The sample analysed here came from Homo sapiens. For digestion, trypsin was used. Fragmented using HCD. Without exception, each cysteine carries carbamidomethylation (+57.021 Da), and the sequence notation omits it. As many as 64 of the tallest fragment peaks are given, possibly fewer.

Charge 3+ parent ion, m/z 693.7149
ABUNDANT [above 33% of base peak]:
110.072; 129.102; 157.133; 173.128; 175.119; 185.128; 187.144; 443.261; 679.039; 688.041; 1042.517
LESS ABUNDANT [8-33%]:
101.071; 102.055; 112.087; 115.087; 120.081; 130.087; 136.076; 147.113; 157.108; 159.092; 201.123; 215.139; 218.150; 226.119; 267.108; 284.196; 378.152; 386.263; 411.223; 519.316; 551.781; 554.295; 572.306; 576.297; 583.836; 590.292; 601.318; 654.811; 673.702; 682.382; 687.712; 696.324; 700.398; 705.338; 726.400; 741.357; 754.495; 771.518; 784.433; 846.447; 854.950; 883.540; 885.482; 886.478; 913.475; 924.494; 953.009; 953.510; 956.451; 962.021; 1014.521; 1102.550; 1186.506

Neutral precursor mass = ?
2078.123 Da = 3 × (m/z − 1.00728).

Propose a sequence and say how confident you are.
TLREQGVEEHETLLLRR
Match probability: 99%

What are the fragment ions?
y1+ 175.119; imm. H 110.072; parent-NH3+++ 688.041; a2+ 187.144; b9+ 1042.517; y8++ 519.316; y6++ 386.263; b8+ 913.475; b11++ 654.811; b16++ isotope 953.510; b10++ 590.292; parent-H2O+++ 687.712; y9++ 583.836; imm. E 102.055; b2+ 215.139; y6-NH3+ 754.495; a9+ 1014.521; b16++ 953.009; imm. R-NH3 112.087; y7-NH3+ 883.540; internal EH 267.108; imm. Q 101.071; y6+ 771.518; b7+ 784.433; y14++ 854.950; b12-H2O++ 696.324; y15-NH3++ 924.494; b12++ 705.338; y12++ 726.400; y1-H2O+ 157.108; a8+ 885.482; y14-NH3++ 846.447

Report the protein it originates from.
Talin-1 (TLN1, Q9Y490), residues 179 to 195.

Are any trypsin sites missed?
2, located after R3 and R16.

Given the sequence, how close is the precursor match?
The computed m/z is 693.7150; the error is therefore -0.2 ppm.